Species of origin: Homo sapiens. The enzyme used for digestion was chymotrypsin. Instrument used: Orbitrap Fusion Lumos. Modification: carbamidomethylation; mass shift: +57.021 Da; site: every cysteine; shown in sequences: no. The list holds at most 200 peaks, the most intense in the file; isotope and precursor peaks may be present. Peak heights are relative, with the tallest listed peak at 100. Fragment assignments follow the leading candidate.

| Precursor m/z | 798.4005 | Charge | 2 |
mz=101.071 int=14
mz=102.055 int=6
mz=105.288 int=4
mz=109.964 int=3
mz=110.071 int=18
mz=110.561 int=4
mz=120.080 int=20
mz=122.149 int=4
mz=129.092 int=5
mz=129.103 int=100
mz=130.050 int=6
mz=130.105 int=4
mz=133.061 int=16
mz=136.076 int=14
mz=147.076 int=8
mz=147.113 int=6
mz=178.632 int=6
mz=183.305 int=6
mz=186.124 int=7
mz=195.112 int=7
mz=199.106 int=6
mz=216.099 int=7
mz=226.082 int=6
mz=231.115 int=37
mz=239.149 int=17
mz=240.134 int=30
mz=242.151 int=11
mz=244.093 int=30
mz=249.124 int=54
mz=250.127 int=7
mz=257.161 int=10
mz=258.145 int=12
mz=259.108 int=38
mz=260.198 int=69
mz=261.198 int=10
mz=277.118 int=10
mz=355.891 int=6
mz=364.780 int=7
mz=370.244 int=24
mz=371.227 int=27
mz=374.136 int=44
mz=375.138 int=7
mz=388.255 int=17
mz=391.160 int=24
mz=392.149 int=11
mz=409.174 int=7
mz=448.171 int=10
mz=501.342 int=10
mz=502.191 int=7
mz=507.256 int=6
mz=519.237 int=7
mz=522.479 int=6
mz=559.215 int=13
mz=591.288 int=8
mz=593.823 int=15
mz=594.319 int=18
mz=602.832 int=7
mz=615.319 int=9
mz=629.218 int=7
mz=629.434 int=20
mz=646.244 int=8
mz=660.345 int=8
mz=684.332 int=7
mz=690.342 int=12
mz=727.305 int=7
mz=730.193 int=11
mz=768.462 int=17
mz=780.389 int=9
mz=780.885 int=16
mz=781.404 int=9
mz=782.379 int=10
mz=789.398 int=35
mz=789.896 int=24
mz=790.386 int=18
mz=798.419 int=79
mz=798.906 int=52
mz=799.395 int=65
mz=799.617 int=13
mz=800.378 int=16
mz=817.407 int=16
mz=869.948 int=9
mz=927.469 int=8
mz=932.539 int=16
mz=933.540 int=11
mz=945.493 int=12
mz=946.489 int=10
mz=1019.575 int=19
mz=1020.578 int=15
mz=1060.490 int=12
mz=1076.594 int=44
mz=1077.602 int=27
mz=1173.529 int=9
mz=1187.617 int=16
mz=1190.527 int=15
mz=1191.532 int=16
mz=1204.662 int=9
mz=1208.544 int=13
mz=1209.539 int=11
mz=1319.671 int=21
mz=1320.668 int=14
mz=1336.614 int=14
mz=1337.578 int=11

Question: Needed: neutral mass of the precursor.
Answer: 1594.786 Da. Working: subtract the proton mass 1.00728 from the m/z, then multiply by 2.

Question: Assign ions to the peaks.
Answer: 101.071 (immonium Q) | 102.055 (a1) | 120.080 (immonium F) | 216.099 (internal DQ-28) | 240.134 (internal EK-18) | 242.151 (internal IQ) | 244.093 (internal DQ) | 249.124 (a2) | 250.127 (a2+i) | 257.161 (internal QK) | 258.145 (internal EK) | 259.108 (b2-18) | 260.198 (y2) | 261.198 (y2+i) | 277.118 (b2) | 370.244 (y3-18) | 371.227 (y3-17) | 374.136 (b3-18) | 375.138 (b3-18+i) | 388.255 (y3) | 391.160 (internal FDQ) | 392.149 (b3) | 501.342 (y4) | 502.191 (b4-18) | 559.215 (b5-18) | 593.823 (y11-18(2+)) | 594.319 (y11-17(2+)) | 602.832 (y11(2+)) | 629.434 (y5) | 646.244 (b6-18) | 660.345 (y12(2+)) | 789.398 (parent-18(2+)) | 789.896 (parent-18(2+)+i) | 932.539 (y8) | 933.540 (y8+i) | 1019.575 (y9) | 1020.578 (y9+i) | 1076.594 (y10) | 1077.602 (y10+i) | 1187.617 (y11-17) | 1190.527 (b11-18) | 1191.532 (b11-17) | 1204.662 (y11) | 1208.544 (b11) | 1209.539 (b11+i) | 1319.671 (y12) | 1320.668 (y12+i) | 1336.614 (b12)

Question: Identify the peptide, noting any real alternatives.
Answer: EFDQGSSSEKIQKL
Confidence in the match: 99%